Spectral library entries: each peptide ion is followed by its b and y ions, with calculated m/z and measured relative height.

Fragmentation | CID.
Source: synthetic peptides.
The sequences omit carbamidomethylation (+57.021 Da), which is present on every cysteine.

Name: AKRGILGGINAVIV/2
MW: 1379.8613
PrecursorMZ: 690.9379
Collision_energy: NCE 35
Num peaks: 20
231.170 2 y2
356.240 3 b3
413.262 3 b4
433.782 3 b9++
490.804 6 b10++
526.346 38 b5
575.856 98 b12++
628.403 1 y6
632.398 100 b13++
639.430 16 b6
655.419 2 y13++
696.452 3 b7
753.473 4 b8
855.530 1 y9
866.557 14 b9
980.600 5 b10
1025.635 1 y11
1051.637 4 b11
1150.705 9 b12
1181.736 1 y12

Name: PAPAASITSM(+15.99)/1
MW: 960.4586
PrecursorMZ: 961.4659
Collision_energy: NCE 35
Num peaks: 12
337.187 5 b4
354.133 3 y3
408.224 15 b5
467.217 3 y4
495.256 12 b6
554.249 4 y5
608.340 21 b7
625.286 5 y6
709.388 20 b8
793.376 100 y8
796.420 24 b9
864.413 3 y9

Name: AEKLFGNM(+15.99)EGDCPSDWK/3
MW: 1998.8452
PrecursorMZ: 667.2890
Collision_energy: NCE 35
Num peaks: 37
201.087 1 b2
316.656 6 y5++
329.182 4 b3
333.192 28 y2
396.671 6 y6++
442.266 16 b4
448.219 8 y3
454.221 11 b8++
482.695 7 y8++
518.742 10 b9++
535.251 7 y4
547.216 11 y9++
589.334 100 b5
604.766 28 b11++
620.734 18 y10++
632.304 51 y5
646.356 33 b6
677.756 5 y11++
684.782 15 b12++
706.266 43 y12++
733.308 5 b13++
760.399 9 b7
776.824 6 b14++
779.800 22 y13++
792.334 26 y6
834.337 56 b15++
836.343 21 y14++
900.390 35 y15++
907.361 24 y7
927.377 20 b16++
964.383 32 y8
964.911 17 y16++
1036.477 5 b9
1093.426 13 y9
1208.525 5 b11
1240.461 2 y10
1368.556 2 b12

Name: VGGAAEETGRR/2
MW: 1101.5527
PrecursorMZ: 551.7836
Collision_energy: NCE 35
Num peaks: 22
175.119 28 y1
214.119 19 b3
285.156 7 b4
309.670 19 y5++
331.220 5 y2
356.193 5 b5
374.191 16 y6++
388.242 2 y3
409.709 35 y7++
445.228 33 y8++
473.739 100 y9++
485.235 16 b6
489.289 74 y4
502.249 74 y10++
614.278 7 b7
618.332 37 y5
715.326 5 b8
747.374 28 y6
772.347 9 b9
818.411 5 y7
928.448 74 b10
946.470 56 y9